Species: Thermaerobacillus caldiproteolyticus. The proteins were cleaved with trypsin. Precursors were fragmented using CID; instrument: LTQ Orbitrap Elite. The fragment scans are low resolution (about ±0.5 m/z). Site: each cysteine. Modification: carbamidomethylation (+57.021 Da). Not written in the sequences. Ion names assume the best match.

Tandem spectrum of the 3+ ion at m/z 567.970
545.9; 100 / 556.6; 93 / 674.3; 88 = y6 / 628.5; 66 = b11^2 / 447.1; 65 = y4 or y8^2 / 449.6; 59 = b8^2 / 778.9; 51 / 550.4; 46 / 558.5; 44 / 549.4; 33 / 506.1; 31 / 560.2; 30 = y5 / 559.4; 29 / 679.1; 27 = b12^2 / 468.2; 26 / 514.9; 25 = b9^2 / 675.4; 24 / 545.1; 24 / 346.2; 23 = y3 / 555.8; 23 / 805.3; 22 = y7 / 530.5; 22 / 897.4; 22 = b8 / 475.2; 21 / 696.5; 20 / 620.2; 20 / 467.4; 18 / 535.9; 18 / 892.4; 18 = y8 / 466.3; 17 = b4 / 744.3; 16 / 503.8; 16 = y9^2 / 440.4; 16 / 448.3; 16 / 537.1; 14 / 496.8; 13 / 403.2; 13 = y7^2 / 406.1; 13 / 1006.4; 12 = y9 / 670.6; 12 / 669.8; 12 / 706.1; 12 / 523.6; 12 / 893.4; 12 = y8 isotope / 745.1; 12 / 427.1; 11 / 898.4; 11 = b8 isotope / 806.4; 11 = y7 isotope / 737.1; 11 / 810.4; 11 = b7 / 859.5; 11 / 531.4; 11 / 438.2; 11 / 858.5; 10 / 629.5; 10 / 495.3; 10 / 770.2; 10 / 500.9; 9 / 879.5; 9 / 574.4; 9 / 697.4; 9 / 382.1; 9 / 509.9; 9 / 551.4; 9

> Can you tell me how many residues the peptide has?
Residues: 15.

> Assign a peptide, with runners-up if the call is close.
{"RPVITENSMNLTAQK": "confident, 99%"}

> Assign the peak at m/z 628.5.
m/z 628.5 is labelled b11^2, which refers to the first 11 residues (RPVITENSMNL), charge 2+.

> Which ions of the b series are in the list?
b4, b7, b8, b9, b11 and b12.

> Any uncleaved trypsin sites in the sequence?
None present.